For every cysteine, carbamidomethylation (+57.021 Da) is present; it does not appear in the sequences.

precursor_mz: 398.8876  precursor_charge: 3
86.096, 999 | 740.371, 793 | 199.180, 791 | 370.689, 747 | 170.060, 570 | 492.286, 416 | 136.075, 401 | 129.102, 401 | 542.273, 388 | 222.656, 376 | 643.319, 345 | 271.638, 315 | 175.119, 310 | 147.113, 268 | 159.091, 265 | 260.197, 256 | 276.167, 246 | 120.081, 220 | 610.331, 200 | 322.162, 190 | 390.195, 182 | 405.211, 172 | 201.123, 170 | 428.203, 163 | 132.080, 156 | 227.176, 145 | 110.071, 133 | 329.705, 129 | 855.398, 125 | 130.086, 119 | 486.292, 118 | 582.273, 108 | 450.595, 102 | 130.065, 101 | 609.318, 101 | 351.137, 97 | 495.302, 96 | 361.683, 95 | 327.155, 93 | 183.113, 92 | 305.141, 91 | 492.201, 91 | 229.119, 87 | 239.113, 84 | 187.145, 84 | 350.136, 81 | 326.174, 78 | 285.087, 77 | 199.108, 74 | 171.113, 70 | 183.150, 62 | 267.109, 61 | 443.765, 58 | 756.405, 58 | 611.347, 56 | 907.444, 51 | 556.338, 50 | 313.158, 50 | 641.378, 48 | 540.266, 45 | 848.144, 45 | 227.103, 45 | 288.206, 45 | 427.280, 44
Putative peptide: LLLDPTHETR
Confidence in the match: 99%
PTMs: none | Molecular formula: C52H87N15O17 | Calculated mass: 1193.6404 Da | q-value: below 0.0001 | Protein: non-specific serine/threonine protein kinase (ROP37, A0A125YK14) | Location: 748-757 | Organism: Toxoplasma gondii | Observed mass: 1193.641 Da | Order taken from the database: none
Identified fragments: 175.119: y1, 276.167: y2, 405.211: y3, 542.273: y4, 271.638: y4++, 643.319: y5, 322.162: y5++, 740.371: y6, 370.689: y6++, 855.398: y7, 428.203: y7++, 227.176: b2, 313.158: y5-H2O++, 361.683: y6-H2O++, 199.180: a2, 171.113: PT-CO internal, 199.108: PT internal, 201.123: LD-CO internal, 229.119: LD internal, 239.113: TH internal, 267.109: HE internal, 326.174: LDP internal, 86.096: immonium L/I, 110.071: immonium H

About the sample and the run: Sample organism: Toxoplasma gondii ME49. Sample conditions: strain: ME49; extract: in-gel tryptic digest. Proteins were proteolysed with trypsin. Note that the instrument was Orbitrap Eclipse.